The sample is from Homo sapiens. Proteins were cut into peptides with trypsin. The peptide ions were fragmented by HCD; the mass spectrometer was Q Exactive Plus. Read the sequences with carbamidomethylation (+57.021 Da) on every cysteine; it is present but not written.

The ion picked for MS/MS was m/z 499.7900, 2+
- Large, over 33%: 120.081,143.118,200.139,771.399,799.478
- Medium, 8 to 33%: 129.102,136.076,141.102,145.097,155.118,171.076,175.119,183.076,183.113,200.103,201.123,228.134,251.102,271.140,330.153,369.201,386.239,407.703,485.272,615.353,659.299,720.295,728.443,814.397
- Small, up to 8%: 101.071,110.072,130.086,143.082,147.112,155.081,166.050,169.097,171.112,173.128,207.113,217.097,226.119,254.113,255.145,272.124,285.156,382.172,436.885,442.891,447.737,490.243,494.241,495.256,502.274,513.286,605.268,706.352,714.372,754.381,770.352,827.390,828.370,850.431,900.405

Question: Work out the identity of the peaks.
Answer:
175.119 → y1 +R
502.274 → y4 +QQA
615.353 → y5 +L
728.443 → y6 +I
799.478 → y7 +A
200.103 → b2 +AQ
271.140 → b3 +A
183.076 → b2-NH3
254.113 → b3-NH3
101.071 → immonium Q

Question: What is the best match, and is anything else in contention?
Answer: AQAILQQAR (prob. 99%)

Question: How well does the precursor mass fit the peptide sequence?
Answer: Against the calculated m/z of 499.7907, the error is -1.4 ppm.

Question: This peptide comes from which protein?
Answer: Collagen alpha-1(V) chain (COL5A1, P20908), residues 546 to 554 (not unique: other genes encoding it, 2).

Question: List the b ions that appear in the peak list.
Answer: b2 and b3.